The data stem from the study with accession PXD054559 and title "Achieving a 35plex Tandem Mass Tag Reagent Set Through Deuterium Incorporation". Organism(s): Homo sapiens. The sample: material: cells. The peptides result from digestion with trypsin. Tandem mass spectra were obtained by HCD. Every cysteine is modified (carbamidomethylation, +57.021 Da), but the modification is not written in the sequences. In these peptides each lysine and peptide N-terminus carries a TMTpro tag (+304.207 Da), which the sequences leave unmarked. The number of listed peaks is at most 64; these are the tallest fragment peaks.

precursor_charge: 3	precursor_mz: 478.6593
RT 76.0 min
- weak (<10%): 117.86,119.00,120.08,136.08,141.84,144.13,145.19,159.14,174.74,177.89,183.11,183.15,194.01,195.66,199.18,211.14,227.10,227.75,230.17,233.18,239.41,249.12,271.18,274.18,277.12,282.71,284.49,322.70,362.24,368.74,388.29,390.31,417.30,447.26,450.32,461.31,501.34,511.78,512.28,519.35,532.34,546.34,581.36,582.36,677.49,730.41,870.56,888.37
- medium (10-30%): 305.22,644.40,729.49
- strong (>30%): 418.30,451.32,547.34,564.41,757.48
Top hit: LEPLILK
Probability: 0.50
Lower-ranked matches: LEPILLK (0.30); IEPILLK (0.05); LEPLLLK (0.05)
I/L variants: identical fragment masses.
Precursor neutral mass: 1432.956 Da
Peak assignments for the leading candidate:
ion	m/z
b(2)+	547.34
y(1)+	451.32
y(2)+	564.41
b(4)+	757.48
b(1)+	418.30
a(4)+	729.49
b(3)+	644.40
tag ion	305.22
y(3)+	677.49
b(5)+	870.56
a(1)+	390.31
internal PL-CO	183.15
a(2)+	519.35
internal PL	211.14
internal EP	227.10
y(2)++	282.71